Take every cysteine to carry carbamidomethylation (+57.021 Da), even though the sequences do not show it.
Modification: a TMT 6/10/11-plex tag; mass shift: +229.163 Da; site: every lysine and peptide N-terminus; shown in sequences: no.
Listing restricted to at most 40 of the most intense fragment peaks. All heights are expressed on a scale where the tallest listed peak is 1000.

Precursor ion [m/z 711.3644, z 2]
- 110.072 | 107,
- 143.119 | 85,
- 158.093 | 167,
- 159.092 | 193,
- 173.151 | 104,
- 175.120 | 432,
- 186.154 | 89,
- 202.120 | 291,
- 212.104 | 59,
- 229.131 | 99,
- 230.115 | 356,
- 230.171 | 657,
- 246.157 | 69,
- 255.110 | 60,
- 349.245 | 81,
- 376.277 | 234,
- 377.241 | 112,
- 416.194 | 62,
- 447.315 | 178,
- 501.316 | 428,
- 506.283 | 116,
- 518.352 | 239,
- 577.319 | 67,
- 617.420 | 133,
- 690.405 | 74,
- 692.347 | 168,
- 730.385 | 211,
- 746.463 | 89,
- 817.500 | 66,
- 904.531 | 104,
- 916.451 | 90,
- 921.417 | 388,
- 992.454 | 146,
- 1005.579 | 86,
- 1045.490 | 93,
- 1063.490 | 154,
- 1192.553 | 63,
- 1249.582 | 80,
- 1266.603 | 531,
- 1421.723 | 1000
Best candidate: FEADNDAALAR [0.99]
Mods: only the fixed ones | Formula: C58[13C]4H97N16[15N]O21 | Monoisotopic mass: 1420.7149 Da | Error: -0.5 ppm | Residues whose order the peaks leave open: N5-D6
Peaks accounted for:
m/z 158.093: y1-17
m/z 175.120: y1
m/z 229.131: y2-17
m/z 230.171: tag ion
m/z 246.157: y2
m/z 349.245: a1
m/z 377.241: b1
m/z 501.316: y5
m/z 506.283: b2
m/z 577.319: b3
m/z 692.347: b4
m/z 730.385: y7
m/z 916.451: y9
m/z 921.417: b6
m/z 992.454: b7
m/z 1045.490: y10
m/z 1063.490: b8
m/z 1421.723: precursor

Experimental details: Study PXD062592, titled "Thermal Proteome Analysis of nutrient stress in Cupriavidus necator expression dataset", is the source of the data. The biological source of the sample is Cupriavidus necator H16. Digestion was done with trypsin. Instrument used: Q Exactive. The software merged each recognised isotope cluster into one peak at charge 1.